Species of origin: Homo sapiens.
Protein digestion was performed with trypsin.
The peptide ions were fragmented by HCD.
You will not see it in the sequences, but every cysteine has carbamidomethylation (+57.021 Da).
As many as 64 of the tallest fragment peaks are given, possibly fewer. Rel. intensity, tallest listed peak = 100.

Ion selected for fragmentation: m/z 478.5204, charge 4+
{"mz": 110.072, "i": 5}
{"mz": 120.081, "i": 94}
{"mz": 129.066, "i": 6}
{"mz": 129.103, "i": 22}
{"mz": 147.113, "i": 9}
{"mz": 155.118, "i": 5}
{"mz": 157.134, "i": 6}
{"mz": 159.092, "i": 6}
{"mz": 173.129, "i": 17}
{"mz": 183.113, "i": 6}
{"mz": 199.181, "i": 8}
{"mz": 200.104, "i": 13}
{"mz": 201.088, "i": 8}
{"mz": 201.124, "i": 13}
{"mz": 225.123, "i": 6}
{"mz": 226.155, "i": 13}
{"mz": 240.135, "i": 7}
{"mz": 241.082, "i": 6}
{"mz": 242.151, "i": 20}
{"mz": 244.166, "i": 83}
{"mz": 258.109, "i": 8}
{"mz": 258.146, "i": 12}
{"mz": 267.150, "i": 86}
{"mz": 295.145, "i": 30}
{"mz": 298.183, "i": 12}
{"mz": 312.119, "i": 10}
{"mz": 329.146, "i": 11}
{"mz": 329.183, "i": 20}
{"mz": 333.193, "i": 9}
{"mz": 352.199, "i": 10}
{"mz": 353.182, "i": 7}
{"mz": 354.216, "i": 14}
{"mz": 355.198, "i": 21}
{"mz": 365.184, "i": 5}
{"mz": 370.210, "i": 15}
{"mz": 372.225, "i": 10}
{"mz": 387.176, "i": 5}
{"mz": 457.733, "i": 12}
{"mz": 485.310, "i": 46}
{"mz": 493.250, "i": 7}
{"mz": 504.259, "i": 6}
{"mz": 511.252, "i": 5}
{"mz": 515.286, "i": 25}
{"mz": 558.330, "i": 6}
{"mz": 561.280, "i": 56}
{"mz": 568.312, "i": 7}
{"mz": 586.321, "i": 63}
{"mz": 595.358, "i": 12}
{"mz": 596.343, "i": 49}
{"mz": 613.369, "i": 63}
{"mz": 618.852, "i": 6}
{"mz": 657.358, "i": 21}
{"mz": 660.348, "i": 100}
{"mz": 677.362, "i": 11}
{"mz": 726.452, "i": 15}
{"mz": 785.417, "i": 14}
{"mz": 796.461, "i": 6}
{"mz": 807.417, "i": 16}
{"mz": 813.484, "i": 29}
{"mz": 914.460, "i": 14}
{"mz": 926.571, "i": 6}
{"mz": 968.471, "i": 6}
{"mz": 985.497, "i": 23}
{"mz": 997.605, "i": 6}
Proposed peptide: KESLGAAQEALSIQLQPK
Confidence in the match: 0.99
Modified residues: none; Error: +2.7 ppm; Intensity explained: 59%; Bond coverage: 14 of 17; Taxon: Homo sapiens
Labelled peaks:
- 129.066: int. GA
- 129.103: y1-H2O
- 147.113: y1
- 173.129: int. SL-CO
- 183.113: int. SL-H2O
- 200.104: int. AQ
- 201.088: int. EA
- 201.124: int. SL
- 226.155: y2-H2O
- 240.135: b2-H2O
- 242.151: int. IQ
- 244.166: y2
- 258.109: int. QE
- 258.146: b2
- 329.146: int. AQE
- 329.183: b7(2+)
- 354.216: y3-H2O
- 355.198: y3-NH3
- 370.210: int. QLQ
- 372.225: y3
- 457.733: b9(2+)
- 485.310: y4
- 493.250: b10(2+)
- 515.286: b5
- 558.330: a6
- 568.312: b6-H2O
- 586.321: b6
- 596.343: y5-NH3
- 613.369: y5
- 618.852: y11-H2O(2+)
- 657.358: b7
- 726.452: y6
- 785.417: b8
- 796.461: y7-NH3
- 813.484: y7
- 914.460: b9
- 926.571: y8
- 968.471: b10-NH3
- 985.497: b10
- 997.605: y9